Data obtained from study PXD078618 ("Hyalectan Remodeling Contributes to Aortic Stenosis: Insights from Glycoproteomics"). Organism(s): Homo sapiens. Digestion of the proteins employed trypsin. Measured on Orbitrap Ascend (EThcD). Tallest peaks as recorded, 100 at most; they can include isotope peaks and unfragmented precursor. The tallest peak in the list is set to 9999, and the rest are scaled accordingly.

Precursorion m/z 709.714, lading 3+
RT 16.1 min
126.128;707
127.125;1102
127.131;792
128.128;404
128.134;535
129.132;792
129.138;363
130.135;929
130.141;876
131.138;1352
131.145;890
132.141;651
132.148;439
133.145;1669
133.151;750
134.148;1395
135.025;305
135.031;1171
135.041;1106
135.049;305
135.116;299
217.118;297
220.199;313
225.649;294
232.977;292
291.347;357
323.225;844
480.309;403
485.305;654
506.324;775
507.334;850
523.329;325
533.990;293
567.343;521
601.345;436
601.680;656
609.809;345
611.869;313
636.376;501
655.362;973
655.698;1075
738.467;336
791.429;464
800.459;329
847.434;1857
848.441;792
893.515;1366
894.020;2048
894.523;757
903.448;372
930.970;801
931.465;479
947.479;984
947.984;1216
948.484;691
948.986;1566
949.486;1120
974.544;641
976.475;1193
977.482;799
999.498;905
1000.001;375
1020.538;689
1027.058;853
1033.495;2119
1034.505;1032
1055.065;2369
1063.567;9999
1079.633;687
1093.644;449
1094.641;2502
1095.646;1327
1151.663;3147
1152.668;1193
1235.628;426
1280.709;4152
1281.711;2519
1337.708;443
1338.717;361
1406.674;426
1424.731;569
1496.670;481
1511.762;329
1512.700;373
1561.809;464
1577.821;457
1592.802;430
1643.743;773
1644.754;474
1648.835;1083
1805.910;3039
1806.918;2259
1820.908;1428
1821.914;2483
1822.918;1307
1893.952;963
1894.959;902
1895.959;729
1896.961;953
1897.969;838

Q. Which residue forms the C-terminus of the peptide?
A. Lysine (K)

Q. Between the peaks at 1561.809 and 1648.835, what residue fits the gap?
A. A difference of 87.026 is observed; it matches serine (S), residue mass 87.032.

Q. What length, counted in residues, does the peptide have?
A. Number of residues: 16.

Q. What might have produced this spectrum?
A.
* [TMTpro]-ASSHSSQTQGGGSVTK[TMTpro] (firm, 99%)

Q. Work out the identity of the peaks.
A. 126.128 reporter ion | 127.125 reporter ion | 127.131 reporter ion | 128.128 reporter ion | 128.134 reporter ion | 129.132 reporter ion | 129.138 reporter ion | 130.135 reporter ion | 130.141 reporter ion | 131.138 reporter ion | 131.145 reporter ion | 132.141 reporter ion | 132.148 reporter ion | 133.145 reporter ion | 133.151 reporter ion | 134.148 reporter ion | 480.309 c2 | 567.343 c3 | 609.809 b9 2+ | 738.467 y4 | 791.429 c5 | 847.434 c15 2+ | 893.515 z7 | 894.523 z7+H | 1235.628 c9 | 1337.708 z11 | 1338.717 z11+H | 1406.674 c12 | 1424.731 z12 | 1561.809 z13 | 1577.821 y13 | 1592.802 c14 | 1648.835 z14

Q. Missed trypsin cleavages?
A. No.

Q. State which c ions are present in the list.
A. c2, c3, c5, c9, c12, c14 and c15.

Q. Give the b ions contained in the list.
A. b9.

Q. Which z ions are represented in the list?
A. z7, z11, z12, z13 and z14.